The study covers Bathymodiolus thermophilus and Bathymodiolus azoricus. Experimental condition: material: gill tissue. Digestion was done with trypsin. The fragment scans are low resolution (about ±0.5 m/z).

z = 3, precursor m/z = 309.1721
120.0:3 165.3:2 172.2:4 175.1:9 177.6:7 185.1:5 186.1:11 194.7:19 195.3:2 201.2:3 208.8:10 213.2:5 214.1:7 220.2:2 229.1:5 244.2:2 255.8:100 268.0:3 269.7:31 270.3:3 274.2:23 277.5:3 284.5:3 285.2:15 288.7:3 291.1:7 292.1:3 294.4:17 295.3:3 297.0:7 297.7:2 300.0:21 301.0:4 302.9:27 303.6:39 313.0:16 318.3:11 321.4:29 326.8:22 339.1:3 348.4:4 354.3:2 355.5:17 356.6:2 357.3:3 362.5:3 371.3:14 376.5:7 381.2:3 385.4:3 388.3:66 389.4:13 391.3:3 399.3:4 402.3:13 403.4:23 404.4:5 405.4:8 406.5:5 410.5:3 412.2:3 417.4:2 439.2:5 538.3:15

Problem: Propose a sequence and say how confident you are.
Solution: FHPGVNVR, probability 99%

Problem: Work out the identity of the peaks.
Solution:
  175.1 y1
  274.2 y2
  388.3 y3
  194.7 y3(2+)
  321.4 y6(2+)
  285.2 b2
  439.2 b4
  538.3 b5
  269.7 b5(2+)
  326.8 b6(2+)
  354.3 a3
  303.6 p-18(3+)
  389.4 y3 M+1